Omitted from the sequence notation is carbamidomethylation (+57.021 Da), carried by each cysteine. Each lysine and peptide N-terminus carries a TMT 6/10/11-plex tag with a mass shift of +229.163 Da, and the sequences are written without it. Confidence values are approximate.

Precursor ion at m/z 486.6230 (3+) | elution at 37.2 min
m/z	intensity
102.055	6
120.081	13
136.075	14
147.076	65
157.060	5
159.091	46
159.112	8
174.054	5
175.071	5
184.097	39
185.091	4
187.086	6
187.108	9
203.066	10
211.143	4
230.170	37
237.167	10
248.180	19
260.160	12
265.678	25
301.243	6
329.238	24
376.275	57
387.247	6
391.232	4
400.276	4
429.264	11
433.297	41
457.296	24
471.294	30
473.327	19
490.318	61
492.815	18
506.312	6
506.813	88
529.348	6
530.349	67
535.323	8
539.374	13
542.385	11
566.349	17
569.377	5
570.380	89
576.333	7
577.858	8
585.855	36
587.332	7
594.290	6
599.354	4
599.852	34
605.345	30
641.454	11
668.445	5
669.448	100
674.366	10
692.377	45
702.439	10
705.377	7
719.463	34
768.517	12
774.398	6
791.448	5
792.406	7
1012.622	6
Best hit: DKAPAAWLQ, strong, 95%
Modifications: only the fixed ones
Theoretical neutral mass: 1456.8444 Da
Precursor error: +1.9 ppm
Fragment ions:
- 147.076: y1
- 159.091: imm W
- 230.170: intact tag
- 260.160: y2
- 387.247: b3²⁺
- 471.294: b5²⁺
- 506.813: b6²⁺
- 599.852: b7²⁺
- 1012.622: b6

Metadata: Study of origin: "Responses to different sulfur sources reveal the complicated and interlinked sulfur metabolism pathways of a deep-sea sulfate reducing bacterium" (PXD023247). Derived from Oceanidesulfovibrio marinus. Proteolysis: trypsin. Mass spectrometer Q Exactive Plus, fragmentation HCD.